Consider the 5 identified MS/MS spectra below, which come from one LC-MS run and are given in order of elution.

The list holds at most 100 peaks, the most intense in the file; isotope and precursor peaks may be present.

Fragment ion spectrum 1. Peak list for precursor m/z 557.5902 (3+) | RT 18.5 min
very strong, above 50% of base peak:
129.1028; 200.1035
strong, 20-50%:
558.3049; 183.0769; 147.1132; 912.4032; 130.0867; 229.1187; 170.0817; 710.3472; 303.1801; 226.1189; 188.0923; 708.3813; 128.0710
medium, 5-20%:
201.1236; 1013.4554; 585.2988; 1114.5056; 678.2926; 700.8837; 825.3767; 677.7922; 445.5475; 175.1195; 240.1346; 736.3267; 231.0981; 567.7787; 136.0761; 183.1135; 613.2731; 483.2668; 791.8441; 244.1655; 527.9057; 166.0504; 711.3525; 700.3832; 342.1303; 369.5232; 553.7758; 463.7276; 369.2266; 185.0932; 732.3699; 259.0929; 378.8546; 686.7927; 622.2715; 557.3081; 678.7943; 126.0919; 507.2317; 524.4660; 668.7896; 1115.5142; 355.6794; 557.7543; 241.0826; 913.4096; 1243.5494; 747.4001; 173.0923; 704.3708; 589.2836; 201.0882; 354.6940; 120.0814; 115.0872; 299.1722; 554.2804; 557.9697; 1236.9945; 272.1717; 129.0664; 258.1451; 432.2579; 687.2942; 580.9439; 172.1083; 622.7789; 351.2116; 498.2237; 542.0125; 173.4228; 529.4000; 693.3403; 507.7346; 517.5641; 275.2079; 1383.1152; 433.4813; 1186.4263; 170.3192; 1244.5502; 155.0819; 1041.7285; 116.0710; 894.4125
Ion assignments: 129.1028: y_1-H2O; 130.0867: y_1-NH3; 136.0761: immonium Y; 147.1132: y_1; 258.1451: y_2-H2O; 299.1722: b_3; 355.6794: y_5++; 432.2579: y_3; 498.2237: y_8-H2O++; 507.2317: y_8++; 507.7346: y_8++ isotope; 613.2731: y_10-H2O++; 622.2715: y_10++; 622.7789: y_10++ isotope; 677.7922: y_11-H2O++; 678.2926: y_11-H2O++ isotope; 678.7943: y_11-H2O++ 2nd isotope; 686.7927: y_11++; 687.2942: y_11++ isotope; 710.3472: y_5; 711.3525: y_5 isotope; 825.3767: y_6; 912.4032: y_7; 913.4096: y_7 isotope; 1013.4554: y_8; 1114.5056: y_9; 1115.5142: y_9 isotope; 1243.5494: y_10; 1244.5502: y_10 isotope
Interpretation: GQIEETTSDYDREK - confident
Modifications: none
Observed mass: 1669.749 Da

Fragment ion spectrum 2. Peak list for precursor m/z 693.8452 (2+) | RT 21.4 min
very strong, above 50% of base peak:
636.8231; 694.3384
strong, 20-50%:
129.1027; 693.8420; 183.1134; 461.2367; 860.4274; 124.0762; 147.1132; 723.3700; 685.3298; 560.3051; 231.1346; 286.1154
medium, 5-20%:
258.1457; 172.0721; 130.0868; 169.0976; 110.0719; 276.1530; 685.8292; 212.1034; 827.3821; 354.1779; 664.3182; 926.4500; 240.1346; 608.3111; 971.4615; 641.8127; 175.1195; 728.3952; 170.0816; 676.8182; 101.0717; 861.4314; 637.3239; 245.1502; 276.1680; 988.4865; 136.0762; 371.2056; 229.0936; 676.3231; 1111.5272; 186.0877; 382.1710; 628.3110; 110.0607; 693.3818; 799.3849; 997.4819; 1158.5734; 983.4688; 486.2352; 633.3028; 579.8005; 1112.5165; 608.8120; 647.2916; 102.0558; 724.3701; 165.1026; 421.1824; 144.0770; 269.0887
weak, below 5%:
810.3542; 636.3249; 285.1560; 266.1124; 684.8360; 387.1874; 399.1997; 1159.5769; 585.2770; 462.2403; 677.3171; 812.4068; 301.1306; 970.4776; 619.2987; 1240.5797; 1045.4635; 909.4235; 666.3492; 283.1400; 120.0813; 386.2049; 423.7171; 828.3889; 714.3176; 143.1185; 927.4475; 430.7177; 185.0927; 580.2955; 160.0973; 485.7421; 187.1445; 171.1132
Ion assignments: 101.0717: immonium Q; 102.0558: immonium E; 110.0719: immonium H; 129.1027: y_1-H2O; 130.0868: y_1-NH3; 136.0762: immonium Y; 143.1185: int GL-CO; 144.0770: a_2; 147.1132: y_1; 171.1132: int GL; 172.0721: b_2; 186.0877: int GQ; 258.1457: y_2-H2O; 276.1530: y_2; 285.1560: int GLN; 301.1306: int HY; 386.2049: y_3-H2O; 387.1874: y_3-NH3; 430.7177: y_7++; 461.2367: y_4; 462.2403: y_4 isotope; 560.3051: y_5; 608.3111: y_11++; 608.8120: y_11++ isotope; 628.3110: y_12-NH3++; 636.3249: a_7; 636.8231: y_12++; 637.3239: y_12++ isotope; 647.2916: b_7-NH3; 664.3182: b_7; 684.8360: precursor-H2O++; 685.3298: precursor-NH3++; 685.8292: precursor-NH3++ isotope; 693.8420: precursor++; 694.3384: precursor++ isotope; 723.3700: y_6; 724.3701: y_6 isotope; 799.3849: a_8; 810.3542: b_8-NH3; 827.3821: b_8; 828.3889: b_8 isotope; 860.4274: y_7; 861.4314: y_7 isotope; 909.4235: b_9-NH3; 926.4500: b_9; 927.4475: b_9 isotope; 983.4688: b_10; 1111.5272: b_11; 1240.5797: b_12
Interpretation: NGAGLNHYVGQEK - probable; or NGGALNHYVGQEK - unlikely
These differ by one swap of neighbours.
Modifications: none
Observed mass: 1385.676 Da

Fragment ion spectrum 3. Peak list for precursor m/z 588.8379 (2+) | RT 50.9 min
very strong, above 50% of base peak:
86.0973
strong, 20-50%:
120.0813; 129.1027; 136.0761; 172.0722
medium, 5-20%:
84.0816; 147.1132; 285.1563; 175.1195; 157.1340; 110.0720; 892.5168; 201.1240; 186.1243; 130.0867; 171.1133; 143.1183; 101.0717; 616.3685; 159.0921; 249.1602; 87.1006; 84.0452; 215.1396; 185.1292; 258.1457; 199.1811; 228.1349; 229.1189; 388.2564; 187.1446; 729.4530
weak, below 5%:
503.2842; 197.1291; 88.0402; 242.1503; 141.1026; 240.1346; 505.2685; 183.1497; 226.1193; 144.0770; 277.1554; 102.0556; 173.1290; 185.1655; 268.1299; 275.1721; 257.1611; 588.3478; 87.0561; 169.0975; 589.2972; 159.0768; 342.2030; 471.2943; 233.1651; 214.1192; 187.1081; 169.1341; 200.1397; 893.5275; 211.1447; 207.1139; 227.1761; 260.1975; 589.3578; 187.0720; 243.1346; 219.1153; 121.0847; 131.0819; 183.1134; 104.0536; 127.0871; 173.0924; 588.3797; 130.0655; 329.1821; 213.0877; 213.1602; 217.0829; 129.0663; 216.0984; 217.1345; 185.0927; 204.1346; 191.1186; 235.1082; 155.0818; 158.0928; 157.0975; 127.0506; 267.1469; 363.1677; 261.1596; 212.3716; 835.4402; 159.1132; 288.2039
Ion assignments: 84.0452: immonium Q-NH3; 84.0816: immonium K-NH3; 86.0973: immonium L/I; 87.0561: a_1; 87.1006: immonium L/I isotope; 88.0402: immonium D; 101.0717: immonium Q; 129.1027: y_1-H2O; 130.0867: y_1-NH3; 136.0761: immonium Y; 144.0770: a_2; 147.1132: y_1; 172.0722: b_2; 257.1611: a_3; 258.1457: y_2-NH3; 267.1469: b_3-H2O; 268.1299: b_3-NH3; 275.1721: y_2; 285.1563: b_3; 342.2030: int IID; 388.2564: y_3; 503.2842: y_4; 505.2685: int YIID; 616.3685: y_5; 729.4530: y_6; 892.5168: y_7; 893.5275: y_7 isotope
Interpretation: NGIYIIDLQK - confident
Modifications: none
Observed mass: 1175.661 Da

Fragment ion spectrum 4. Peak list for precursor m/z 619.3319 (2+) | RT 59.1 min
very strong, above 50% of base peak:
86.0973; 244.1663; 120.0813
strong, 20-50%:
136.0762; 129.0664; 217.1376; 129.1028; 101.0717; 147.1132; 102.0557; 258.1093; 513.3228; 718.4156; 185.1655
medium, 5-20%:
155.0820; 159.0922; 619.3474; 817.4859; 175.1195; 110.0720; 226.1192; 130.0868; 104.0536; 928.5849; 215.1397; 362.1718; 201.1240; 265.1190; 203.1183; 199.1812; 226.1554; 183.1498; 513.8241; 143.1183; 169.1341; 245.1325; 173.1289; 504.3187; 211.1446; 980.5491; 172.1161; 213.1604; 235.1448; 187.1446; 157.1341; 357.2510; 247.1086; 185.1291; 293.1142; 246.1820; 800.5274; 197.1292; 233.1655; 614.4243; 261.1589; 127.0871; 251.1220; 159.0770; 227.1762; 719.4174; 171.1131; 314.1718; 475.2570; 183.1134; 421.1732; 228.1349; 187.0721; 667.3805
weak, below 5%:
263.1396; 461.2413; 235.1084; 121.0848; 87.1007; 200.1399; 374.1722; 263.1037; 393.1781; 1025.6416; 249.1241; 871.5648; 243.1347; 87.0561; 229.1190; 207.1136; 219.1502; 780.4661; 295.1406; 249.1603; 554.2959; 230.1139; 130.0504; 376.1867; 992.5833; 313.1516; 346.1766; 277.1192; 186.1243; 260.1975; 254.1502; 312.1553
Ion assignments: 86.0973: immonium L/I; 87.1007: immonium L/I isotope; 101.0717: a_2; 102.0557: immonium E; 120.0813: immonium F; 121.0848: immonium F isotope; 129.0664: b_2; 129.1028: y_1-H2O; 130.0868: y_1-NH3; 136.0762: immonium Y; 147.1132: y_1; 183.1498: int LP-CO; 211.1446: int LP; 226.1554: y_2-H2O; 230.1139: a_3; 233.1655: int FL-CO; 235.1084: int DF-CO; 235.1448: int YV-CO; 244.1663: y_2; 258.1093: b_3; 261.1589: int FL; 263.1037: int DF; 263.1396: int YV; 265.1190: int EY-CO; 293.1142: int EY; 314.1718: int VVD; 357.2510: y_3; 362.1718: int VDF; 376.1867: int DFL; 393.1781: a_4; 421.1732: b_4; 461.2413: int VVDF; 475.2570: int VDFL; 504.3187: y_4; 718.4156: y_6; 719.4174: y_6 isotope; 817.4859: y_7; 980.5491: y_8
Interpretation: GAEYVVDFLPK - probable
Modifications: none
Observed mass: 1236.649 Da

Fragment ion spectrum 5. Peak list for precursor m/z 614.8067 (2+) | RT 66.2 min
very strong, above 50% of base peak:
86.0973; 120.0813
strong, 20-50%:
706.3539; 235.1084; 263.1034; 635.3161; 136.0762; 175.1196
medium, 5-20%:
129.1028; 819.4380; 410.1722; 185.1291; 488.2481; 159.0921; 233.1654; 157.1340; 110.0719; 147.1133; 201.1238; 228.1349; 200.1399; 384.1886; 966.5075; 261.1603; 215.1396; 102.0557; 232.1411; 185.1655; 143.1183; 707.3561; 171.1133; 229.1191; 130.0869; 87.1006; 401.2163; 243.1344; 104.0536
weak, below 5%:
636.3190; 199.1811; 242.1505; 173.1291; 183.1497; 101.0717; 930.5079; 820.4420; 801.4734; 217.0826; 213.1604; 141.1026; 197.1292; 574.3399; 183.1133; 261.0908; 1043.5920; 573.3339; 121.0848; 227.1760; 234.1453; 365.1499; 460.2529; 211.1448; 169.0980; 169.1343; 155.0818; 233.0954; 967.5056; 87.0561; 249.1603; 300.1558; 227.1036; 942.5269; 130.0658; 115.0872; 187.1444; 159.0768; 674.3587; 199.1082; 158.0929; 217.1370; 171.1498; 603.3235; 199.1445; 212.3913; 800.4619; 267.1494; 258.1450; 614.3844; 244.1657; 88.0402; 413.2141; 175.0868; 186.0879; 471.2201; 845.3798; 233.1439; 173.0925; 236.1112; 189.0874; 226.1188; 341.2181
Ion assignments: 86.0973: immonium L/I; 87.1006: immonium L/I isotope; 88.0402: a_1; 102.0557: immonium E; 120.0813: immonium F; 121.0848: immonium F isotope; 157.1340: int LA-CO; 158.0929: y_1-NH3; 175.1196: y_1; 185.1291: int LA; 199.1082: int PE-CO; 227.1036: int PE; 233.1654: int FL-CO; 235.1084: a_2; 236.1112: a_2 isotope; 261.1603: int FL; 263.1034: b_2; 384.1886: y_3-NH3; 401.2163: y_3; 410.1722: b_3; 471.2201: y_4-NH3; 488.2481: y_4; 635.3161: y_5; 636.3190: y_5 isotope; 706.3539: y_6; 707.3561: y_6 isotope; 819.4380: y_7; 820.4420: y_7 isotope; 966.5075: y_8; 967.5056: y_8 isotope
Interpretation: DFFLAFSPER - confident
Modifications: none
Observed mass: 1227.599 Da

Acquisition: The proteins had been digested by trypsin. MS instrument: Q Exactive HF | fragmentation: HCD.